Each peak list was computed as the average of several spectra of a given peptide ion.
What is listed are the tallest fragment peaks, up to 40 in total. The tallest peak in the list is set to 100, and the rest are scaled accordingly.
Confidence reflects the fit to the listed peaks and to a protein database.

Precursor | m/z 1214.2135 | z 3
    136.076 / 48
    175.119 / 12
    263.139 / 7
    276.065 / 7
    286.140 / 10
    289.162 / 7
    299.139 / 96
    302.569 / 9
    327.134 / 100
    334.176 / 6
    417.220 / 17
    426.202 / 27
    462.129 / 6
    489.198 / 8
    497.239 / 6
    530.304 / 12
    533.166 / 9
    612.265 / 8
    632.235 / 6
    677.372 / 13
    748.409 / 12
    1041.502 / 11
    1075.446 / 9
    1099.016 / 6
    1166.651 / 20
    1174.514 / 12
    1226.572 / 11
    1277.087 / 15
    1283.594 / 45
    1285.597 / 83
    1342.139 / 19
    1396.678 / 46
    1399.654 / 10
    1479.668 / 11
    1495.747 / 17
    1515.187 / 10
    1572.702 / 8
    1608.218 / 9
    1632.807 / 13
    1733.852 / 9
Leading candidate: YYVADAC[+57.0215]DLPFEDNSFTHVLGGC[+57.0215]NFAFIQNR (firm, 99%)
Elemental formula: C163H230N42O50S2; Calculated monoisotopic mass: 3639.6187 Da; Explained intensity: 92%; Bond coverage: 22 of 30
Fragment ions:
* 136.076 = imm Y
* 175.119 = y_1
* 263.139 = int YV
* 276.065 = int C[+57.0215]D
* 286.140 = int VAD
* 289.162 = y_2
* 299.139 = a_2
* 327.134 = b_2
* 334.176 = int YVA
* 417.220 = y_3
* 426.202 = b_3
* 462.129 = int DAC[+57.0215]D
* 489.198 = int PFED
* 497.239 = b_4
* 530.304 = y_4
* 612.265 = b_5
* 677.372 = y_5
* 748.409 = y_6
* 1041.502 = y_18(2+)
* 1099.016 = y_19(2+)
* 1226.572 = y_10
* 1277.087 = y_22-NH3(2+)
* 1283.594 = y_11
* 1285.597 = y_22(2+)
* 1342.139 = y_23(2+)
* 1396.678 = y_12
* 1399.654 = y_24(2+)
* 1479.668 = y_25(2+)
* 1495.747 = y_13
* 1515.187 = y_26(2+)
* 1572.702 = y_27(2+)
* 1608.218 = y_28(2+)
* 1632.807 = y_14
* 1733.852 = y_15

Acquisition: Taxon: Escherichia coli. Fragmented by HCD.